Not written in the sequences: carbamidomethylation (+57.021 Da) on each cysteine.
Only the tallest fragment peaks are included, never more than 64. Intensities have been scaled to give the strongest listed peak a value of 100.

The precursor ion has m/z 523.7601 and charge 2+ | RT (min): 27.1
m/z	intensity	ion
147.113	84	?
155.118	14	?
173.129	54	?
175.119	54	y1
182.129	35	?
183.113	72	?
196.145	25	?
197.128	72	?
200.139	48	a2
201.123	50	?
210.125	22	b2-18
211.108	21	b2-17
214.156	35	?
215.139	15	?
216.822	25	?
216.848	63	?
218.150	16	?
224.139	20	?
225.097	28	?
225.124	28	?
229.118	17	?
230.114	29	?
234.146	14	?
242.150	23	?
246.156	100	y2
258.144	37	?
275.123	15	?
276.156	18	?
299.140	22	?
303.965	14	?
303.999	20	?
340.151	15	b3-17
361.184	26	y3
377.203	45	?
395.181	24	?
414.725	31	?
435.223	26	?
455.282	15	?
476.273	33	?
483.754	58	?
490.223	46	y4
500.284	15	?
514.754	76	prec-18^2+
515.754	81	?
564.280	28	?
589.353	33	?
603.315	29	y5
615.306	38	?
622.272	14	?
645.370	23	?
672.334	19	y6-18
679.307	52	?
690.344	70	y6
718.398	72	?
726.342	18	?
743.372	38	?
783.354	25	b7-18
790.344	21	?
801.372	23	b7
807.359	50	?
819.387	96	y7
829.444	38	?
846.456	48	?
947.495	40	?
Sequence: QVESLEDAR
Chance of being right: 0.99
Mods: none | Formula: C42H71N13O18 | Calculated mass: 1045.5040 Da | Precursor error: +1.6 ppm | Backbone bonds with an ion: 7 of 8 | Protein: Multimerin-2 (MMRN2, E1BJW3) | Position in protein: 787-795 | Species: Bos taurus | Order not fixed by the main ion series: Q1-V2
Apparently also in the isolation window: VTQEIVTEK, charge 2, m/z 523.79; its peaks: y1 147.113, b2 201.123, y2 276.156, y3 377.203, y4 476.273, y5 589.353, y6 718.398, y7 846.456

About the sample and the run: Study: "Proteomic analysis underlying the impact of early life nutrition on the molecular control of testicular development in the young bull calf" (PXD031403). The biological material was derived from Bos taurus. Conditions of this sample: material: testes parenchyma. The protease here was trypsin. Precursors were fragmented using HCD; instrument: Q Exactive.